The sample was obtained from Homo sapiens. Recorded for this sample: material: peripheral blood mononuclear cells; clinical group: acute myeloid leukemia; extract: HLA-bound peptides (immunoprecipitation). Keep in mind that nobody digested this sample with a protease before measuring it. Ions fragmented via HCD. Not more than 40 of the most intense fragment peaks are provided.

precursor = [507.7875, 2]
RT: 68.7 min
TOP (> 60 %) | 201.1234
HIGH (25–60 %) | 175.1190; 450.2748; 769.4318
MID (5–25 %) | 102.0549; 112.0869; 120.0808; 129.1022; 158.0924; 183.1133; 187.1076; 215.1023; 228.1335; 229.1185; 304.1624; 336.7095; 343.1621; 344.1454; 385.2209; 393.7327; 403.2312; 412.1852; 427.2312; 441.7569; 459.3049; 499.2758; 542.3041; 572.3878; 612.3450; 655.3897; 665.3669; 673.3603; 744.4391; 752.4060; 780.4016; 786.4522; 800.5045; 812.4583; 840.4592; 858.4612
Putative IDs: {"DLNIRVER": "99%"}
Modified residues: none
Elemental formula: C42H75N15O14
Calculated monoisotopic mass: 1013.5618 Da
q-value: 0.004
Taxon: Homo sapiens
Annotated peaks: y1 (175.12); y2 (304.16); y3 (403.23); y5²⁺ (336.71); y6 (786.45); y6²⁺ (393.73); y7²⁺ (450.27); b2 (229.12); b3 (343.16); b5 (612.35); b7 (840.46); y1-NH3 (158.09); y3-H2O (385.22); y4-NH3 (542.30); y5-NH3 (655.39); y6-NH3 (769.43); y7-NH3²⁺ (441.76); a2 (201.12); a7 (812.46); precursor-NH3²⁺ (499.28); internal LN (228.13); immonium E (102.05); immonium R-NH3 (112.09)